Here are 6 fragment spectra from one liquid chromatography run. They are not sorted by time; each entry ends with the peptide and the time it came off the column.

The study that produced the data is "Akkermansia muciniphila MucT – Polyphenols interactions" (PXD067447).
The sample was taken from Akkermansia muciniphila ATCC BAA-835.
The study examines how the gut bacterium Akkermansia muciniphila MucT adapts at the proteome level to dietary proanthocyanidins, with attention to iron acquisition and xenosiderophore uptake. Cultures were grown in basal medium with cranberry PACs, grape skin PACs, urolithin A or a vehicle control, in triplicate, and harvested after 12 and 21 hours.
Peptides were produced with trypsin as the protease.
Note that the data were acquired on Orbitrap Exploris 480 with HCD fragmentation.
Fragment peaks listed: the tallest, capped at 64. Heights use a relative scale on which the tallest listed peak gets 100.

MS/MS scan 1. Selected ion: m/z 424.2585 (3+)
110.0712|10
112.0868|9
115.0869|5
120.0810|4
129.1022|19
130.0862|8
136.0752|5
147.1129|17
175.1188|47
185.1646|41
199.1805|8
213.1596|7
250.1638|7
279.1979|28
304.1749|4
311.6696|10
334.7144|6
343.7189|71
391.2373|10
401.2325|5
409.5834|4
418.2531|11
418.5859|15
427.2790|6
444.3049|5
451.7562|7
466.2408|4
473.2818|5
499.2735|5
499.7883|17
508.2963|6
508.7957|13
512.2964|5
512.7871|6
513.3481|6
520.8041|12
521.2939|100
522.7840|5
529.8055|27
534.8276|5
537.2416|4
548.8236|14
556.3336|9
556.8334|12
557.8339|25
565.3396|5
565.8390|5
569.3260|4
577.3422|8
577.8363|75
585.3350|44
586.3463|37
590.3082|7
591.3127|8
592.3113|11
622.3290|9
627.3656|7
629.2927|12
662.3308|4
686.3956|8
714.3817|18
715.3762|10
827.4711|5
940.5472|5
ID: VITRDELLRR
Confidence in the match: 0.99
Also possible: none in contention
Labelled peaks:
mz,ion
112.0868,imm. R-NH3
175.1188,y1
185.1646,a2
213.1596,b2
279.1979,y4++
334.7144,y5-H2O++
343.7189,y5++
391.2373,y9+++
401.2325,y6++
418.2531,p-H2O+++
418.5859,p-NH3+++
427.2790,y3-NH3
444.3049,y3
520.8041,y8-H2O++
521.2939,y8-NH3++
529.8055,y8++
548.8236,b9++
577.3422,y9-H2O++
577.8363,y9-NH3++
585.3350,b5
586.3463,y9++
714.3817,b6
940.5472,b8
Eluted at 15.8 min

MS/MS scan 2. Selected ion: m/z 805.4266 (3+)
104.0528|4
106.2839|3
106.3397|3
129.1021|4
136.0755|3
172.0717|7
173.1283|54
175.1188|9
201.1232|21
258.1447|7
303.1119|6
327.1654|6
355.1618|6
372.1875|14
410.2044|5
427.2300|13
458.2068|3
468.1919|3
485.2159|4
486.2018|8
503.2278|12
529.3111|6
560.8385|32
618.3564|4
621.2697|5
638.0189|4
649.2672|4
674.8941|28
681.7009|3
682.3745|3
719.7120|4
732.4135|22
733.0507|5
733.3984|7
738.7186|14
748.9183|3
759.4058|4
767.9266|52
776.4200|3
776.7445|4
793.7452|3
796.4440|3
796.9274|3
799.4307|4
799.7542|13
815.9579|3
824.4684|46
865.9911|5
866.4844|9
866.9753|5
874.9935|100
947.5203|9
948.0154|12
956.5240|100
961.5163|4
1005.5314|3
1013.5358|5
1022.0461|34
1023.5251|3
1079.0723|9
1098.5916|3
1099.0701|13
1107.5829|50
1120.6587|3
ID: SLGNMYTLADLDKLGHRPSAVR
Confidence in the match: 0.99
Also possible: none in contention
Labelled peaks:
mz,ion
104.0528,imm. M
136.0755,imm. Y
172.0717,int GN
173.1283,a2
175.1188,y1
201.1232,b2
258.1447,b3
303.1119,int GNM
355.1618,b4-NH3
372.1875,b4
485.2159,b5-H2O
486.2018,b5-NH3
503.2278,b5
529.3111,y5
560.8385,y10++
618.3564,y11++
649.2672,b6-NH3
674.8941,y12++
719.7120,y19+++
732.4135,y13++
738.7186,y20+++
759.4058,y14-NH3++
767.9266,y14++
776.4200,y21+++
799.7542,p-NH3+++
815.9579,y15-NH3++
824.4684,y15++
865.9911,y16-H2O++
866.4844,y16-NH3++
874.9935,y16++
947.5203,y17-H2O++
948.0154,y17-NH3++
956.5240,y17++
1013.5358,y18-NH3++
1022.0461,y18++
1079.0723,y19++
1099.0701,y20-NH3++
1107.5829,y20++
Eluted at 29.9 min

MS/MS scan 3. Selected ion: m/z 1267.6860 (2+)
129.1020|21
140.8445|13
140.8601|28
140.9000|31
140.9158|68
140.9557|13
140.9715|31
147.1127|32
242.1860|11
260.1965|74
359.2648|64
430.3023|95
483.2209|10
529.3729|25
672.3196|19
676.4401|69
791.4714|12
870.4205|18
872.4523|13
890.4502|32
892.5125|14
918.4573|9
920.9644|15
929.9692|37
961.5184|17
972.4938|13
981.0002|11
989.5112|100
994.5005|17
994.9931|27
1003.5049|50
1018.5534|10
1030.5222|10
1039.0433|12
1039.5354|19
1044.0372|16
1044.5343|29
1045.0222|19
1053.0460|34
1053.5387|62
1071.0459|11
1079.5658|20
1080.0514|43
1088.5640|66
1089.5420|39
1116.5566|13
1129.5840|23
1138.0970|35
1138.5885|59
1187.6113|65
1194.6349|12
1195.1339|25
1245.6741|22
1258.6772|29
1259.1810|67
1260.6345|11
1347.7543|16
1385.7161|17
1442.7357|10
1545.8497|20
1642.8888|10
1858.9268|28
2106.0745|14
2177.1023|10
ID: GSLNGASFRVPTPTGSLTDFVAVLK
Confidence in the match: 0.99
Also possible: none in contention
Labelled peaks:
mz,ion
129.1020,y1-H2O
147.1127,y1
242.1860,y2-H2O
260.1965,y2
359.2648,y3
430.3023,y4
483.2209,b6-NH3
529.3729,y5
676.4401,y6
791.4714,y7
872.4523,b18++
890.4502,b9
892.5125,y8
920.9644,b19-H2O++
929.9692,b19++
961.5184,a10
972.4938,b10-NH3
989.5112,b10
994.5005,b20-H2O++
994.9931,b20-NH3++
1003.5049,b20++
1044.0372,b21-H2O++
1044.5343,b21-NH3++
1053.0460,b21++
1053.5387,b21++ iso1
1080.0514,b22-NH3++
1088.5640,b22++
1129.5840,b23-NH3++
1138.0970,b23++
1187.6113,b12
1194.6349,b24++
1195.1339,b24++ iso1
1258.6772,p-H2O++
1259.1810,p-NH3++
1347.7543,y13
1385.7161,b14
1442.7357,b15
1545.8497,y15
1858.9268,b19
Eluted at 44.6 min

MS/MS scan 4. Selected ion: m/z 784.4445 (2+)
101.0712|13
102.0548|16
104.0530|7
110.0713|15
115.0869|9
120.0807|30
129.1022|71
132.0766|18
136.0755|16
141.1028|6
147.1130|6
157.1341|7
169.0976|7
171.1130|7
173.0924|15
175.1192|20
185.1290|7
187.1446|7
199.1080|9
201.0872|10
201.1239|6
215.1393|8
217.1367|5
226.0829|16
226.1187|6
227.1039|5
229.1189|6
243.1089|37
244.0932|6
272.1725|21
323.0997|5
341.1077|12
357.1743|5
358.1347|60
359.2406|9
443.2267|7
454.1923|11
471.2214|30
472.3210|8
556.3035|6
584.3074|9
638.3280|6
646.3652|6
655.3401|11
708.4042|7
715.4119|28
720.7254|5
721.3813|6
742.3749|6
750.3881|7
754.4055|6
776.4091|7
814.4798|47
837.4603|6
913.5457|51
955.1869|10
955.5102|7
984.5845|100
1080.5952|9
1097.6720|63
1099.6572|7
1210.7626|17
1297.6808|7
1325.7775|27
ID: NQDLLAVVNEIAIR
Confidence in the match: 0.99
Also possible: none in contention
Labelled peaks:
mz,ion
101.0712,imm. Q
102.0548,imm. E
157.1341,int LA-CO
171.1130,int AV
175.1192,y1
185.1290,int LA
201.1239,int DL-CO
226.0829,b2-NH3
229.1189,int DL
243.1089,b2
244.0932,int QD
341.1077,b3-NH3
357.1743,int QDL
358.1347,b3
359.2406,y3
443.2267,a4
454.1923,b4-NH3
471.2214,b4
472.3210,y4
584.3074,b5
655.3401,b6
715.4119,y6
754.4055,b7
814.4798,y7
913.5457,y8
984.5845,y9
1097.6720,y10
1210.7626,y11
1325.7775,y12
Eluted at 46.0 min

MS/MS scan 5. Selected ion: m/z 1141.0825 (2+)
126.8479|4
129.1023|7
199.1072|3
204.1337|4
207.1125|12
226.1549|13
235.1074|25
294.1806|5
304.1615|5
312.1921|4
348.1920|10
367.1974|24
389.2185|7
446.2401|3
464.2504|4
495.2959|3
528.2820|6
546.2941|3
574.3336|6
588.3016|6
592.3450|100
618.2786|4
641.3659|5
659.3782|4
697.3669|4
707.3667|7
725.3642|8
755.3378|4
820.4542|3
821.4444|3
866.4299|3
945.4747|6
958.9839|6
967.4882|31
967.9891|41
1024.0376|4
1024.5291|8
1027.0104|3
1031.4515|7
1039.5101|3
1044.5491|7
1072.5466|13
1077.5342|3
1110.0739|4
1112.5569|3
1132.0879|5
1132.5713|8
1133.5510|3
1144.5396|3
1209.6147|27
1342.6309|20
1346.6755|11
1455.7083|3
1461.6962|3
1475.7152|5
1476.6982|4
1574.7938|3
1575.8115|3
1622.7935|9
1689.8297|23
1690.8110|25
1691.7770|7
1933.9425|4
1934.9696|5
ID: SFLPTIFEHPYEIDPKYGK
Confidence in the match: 0.99
Also possible: none in contention
Labelled peaks:
mz,ion
129.1023,y1-H2O
199.1072,int PT
204.1337,y2
207.1125,a2
226.1549,int PK
235.1074,b2
294.1806,int LPT-H2O
312.1921,int LPT
348.1920,b3
367.1974,y3
389.2185,int PKY
446.2401,int PKYG
495.2959,y4
528.2820,b5-H2O
546.2941,b5
588.3016,int PTIFE
592.3450,y5
618.2786,int PYEID
641.3659,b6-H2O
659.3782,b6
707.3667,y6
725.3642,int PTIFEH
820.4542,y7
958.9839,y16-NH3++
967.4882,y16++
967.9891,y16++ iso1
1024.0376,y17++
1039.5101,b17++
1044.5491,a9
1072.5466,b9
1112.5569,y9
1132.0879,p-H2O++
1132.5713,p-NH3++
1209.6147,y10
1346.6755,y11
1461.6962,b12
1475.7152,y12
1574.7938,b13
1622.7935,y13
1689.8297,b14
1933.9425,y16
Eluted at 37.1 min

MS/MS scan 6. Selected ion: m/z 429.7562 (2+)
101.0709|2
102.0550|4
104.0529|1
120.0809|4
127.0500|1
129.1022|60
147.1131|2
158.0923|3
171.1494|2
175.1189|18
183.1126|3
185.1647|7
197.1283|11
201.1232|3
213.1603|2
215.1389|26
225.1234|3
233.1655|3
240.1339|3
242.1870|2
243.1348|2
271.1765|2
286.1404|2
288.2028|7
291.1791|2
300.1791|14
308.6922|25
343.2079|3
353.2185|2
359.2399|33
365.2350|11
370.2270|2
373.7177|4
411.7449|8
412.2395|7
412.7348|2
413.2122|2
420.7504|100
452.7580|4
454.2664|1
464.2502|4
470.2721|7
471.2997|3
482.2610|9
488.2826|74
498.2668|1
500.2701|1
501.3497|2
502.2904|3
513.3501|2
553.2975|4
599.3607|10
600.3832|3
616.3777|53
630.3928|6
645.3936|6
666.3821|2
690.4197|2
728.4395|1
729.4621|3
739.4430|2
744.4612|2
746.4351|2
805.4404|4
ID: ELKEAIR
Confidence in the match: 0.99
Also possible: none in contention
Labelled peaks:
mz,ion
102.0550,a1
158.0923,y1-NH3
175.1189,y1
215.1389,a2
225.1234,b2-H2O
242.1870,int LK
243.1348,b2
271.1765,y2-NH3
288.2028,y2
300.1791,y5-NH3++
308.6922,y5++
353.2185,b3-H2O
359.2399,y3
365.2350,y6++
420.7504,p-H2O++
470.2721,y4-H2O
482.2610,b4-H2O
488.2826,y4
500.2701,b4
553.2975,b5-H2O
616.3777,y5
666.3821,b6-H2O
729.4621,y6
Eluted at 9.5 min